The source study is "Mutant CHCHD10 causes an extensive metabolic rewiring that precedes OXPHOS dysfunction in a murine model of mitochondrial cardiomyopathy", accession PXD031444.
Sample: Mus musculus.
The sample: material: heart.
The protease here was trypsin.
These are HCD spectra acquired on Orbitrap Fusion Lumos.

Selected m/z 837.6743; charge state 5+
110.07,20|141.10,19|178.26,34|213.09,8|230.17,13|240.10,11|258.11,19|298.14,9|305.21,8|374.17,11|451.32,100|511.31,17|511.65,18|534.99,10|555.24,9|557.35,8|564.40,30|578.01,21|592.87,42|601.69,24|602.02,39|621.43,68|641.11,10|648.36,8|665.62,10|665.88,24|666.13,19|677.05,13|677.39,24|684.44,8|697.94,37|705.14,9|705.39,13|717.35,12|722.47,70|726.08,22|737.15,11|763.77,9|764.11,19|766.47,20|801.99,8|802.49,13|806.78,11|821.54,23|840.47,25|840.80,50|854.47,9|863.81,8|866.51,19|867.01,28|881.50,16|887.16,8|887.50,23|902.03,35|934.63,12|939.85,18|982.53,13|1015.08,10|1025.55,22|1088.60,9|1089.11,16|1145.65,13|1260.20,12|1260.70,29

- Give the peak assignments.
  451.32: y1 | 564.40: y2 | 621.43: y3 | 722.47: y4 | 821.54: y5 | 934.63: y6 | 557.35: b4++ | 592.87: b5++ | 697.94: b7++ | 766.47: b8++ | 511.31: b8+++ | 801.99: b9++ | 534.99: b9+++ | 866.51: b10++ | 578.01: b10+++ | 902.03: b11++ | 601.69: b11+++ | 1015.08: b13++ | 677.05: b13+++ | 1088.60: b14++ | 726.08: b14+++ | 763.77: b15+++ | 806.78: b16+++ | 240.10: internal EQ-H2O | 258.11: internal EQ | 298.14: internal EAP | 374.17: internal PEF | 110.07: imm H | 305.21: tag ion | 511.65: b8+++ M+1 | 602.02: b11+++ M+1 | 677.39: b13+++ M+1 | 764.11: b15+++ M+1 | 802.49: b9++ M+1 | 867.01: b10++ M+1 | 1089.11: b14++ M+1

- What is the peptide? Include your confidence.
  [TMTpro]-TK[TMTpro]QFAPIHAEAPEFIEM[Oxidation]SVEQEILVTGIK[TMTpro], 0.99

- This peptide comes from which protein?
  ATP synthase F(1) complex catalytic subunit beta, mitochondrial (Atp5f1b, P56480), residues 160 to 188.

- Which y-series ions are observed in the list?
  y1, y2, y3, y4, y5 and y6.

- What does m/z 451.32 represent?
  m/z 451.32 is due to y1, that is, the last residue (K), charge 1+.